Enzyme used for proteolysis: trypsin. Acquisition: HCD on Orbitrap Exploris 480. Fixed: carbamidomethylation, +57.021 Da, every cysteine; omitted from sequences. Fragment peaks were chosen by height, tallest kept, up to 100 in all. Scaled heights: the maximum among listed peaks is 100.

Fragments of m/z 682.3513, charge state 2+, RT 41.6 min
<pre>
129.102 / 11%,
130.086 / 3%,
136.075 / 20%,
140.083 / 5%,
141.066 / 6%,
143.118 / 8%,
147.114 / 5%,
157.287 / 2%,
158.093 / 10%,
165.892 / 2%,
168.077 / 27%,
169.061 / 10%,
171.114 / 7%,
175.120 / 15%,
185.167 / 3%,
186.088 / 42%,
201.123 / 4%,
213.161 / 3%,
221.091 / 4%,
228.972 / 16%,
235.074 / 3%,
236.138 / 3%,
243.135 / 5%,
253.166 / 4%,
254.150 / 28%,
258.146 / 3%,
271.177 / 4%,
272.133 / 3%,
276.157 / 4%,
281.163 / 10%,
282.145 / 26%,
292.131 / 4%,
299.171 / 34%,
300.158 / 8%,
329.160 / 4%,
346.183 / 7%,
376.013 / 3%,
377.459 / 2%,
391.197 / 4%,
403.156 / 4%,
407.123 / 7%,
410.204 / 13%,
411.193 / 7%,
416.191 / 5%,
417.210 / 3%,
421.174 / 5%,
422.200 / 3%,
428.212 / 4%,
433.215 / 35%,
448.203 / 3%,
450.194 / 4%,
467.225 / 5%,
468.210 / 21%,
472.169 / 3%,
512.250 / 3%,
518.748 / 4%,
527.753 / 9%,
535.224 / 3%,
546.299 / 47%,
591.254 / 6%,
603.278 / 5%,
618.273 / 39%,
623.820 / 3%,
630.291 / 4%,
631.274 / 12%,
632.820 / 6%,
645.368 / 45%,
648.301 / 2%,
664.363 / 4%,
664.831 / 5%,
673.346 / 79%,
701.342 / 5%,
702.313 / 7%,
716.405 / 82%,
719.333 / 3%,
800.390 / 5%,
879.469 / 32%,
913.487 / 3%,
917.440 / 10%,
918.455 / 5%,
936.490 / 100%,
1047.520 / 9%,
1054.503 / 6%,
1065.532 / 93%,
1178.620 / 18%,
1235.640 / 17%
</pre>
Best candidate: QGIEGYAVISGNR (99%)
Modified residues: none | Calculated monoisotopic mass: 1362.6892 Da | Bond coverage: 11 of 12
Peak annotations:
mz,ion
175.120,y1
346.183,y3
433.215,y4
546.299,y5
645.368,y6
716.405,y7
879.469,y8
936.490,y9
1065.532,y10
1178.620,y11
1235.640,y12
186.088,b2
299.171,b3
428.212,b4
648.301,b6
719.333,b7
272.133,y2-NH3
329.160,y3-NH3
416.191,y4-NH3
1047.520,y10-H2O
168.077,b2-H2O
169.061,b2-NH3
281.163,b3-H2O
282.145,b3-NH3
410.204,b4-H2O
467.225,b5-H2O
468.210,b5-NH3
630.291,b6-H2O
631.274,b6-NH3
702.313,b7-NH3
800.390,b8-H2O
913.487,b9-H2O
158.093,a2
271.177,a3
673.346,prec-H2O²⁺
143.118,int. GI-CO
171.114,int. GI
185.167,int. VI-CO
201.123,int. IS
213.161,int. VI
221.091,int. GY
243.135,int. IE
258.146,int. ISG
292.131,int. GYA
300.158,int. GIE
391.197,int. GYAV
421.174,int. EGYA
136.075,immonium Y